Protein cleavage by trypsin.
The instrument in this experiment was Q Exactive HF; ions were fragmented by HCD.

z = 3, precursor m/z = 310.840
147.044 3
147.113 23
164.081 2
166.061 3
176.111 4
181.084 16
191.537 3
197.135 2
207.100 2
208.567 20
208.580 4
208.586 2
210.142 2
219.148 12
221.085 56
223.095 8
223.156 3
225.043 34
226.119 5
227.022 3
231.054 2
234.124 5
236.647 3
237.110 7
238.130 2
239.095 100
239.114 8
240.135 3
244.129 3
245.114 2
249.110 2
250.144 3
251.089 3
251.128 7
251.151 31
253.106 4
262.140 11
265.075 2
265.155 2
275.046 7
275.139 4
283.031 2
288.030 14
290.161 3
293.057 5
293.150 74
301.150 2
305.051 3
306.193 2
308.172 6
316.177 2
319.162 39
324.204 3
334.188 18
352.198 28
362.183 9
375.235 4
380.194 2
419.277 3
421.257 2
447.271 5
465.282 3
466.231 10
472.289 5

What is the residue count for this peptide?
Residues: 8.

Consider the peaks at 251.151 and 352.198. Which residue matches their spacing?
A gap of 101.047 fits threonine (T), residue mass 101.048.

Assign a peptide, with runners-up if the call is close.
LHTLFGDK
How sure: firm, 99%

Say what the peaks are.
m/z 147.11: y1
m/z 262.14: y2
m/z 319.16: y3
m/z 466.23: y4
m/z 290.16: y5(2+)
m/z 251.15: b2
m/z 352.20: b3
m/z 465.28: b4
m/z 244.13: y2-H2O
m/z 245.11: y2-NH3
m/z 301.15: y3-H2O
m/z 334.19: b3-H2O
m/z 447.27: b4-H2O
m/z 223.16: a2
m/z 324.20: a3

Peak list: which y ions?
y1, y2, y3, y4 and y5.

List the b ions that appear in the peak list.
b2, b3 and b4.

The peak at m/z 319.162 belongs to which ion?
At m/z 319.162 the ion is y3, which denotes the last 3 residues (GDK), charge 1+.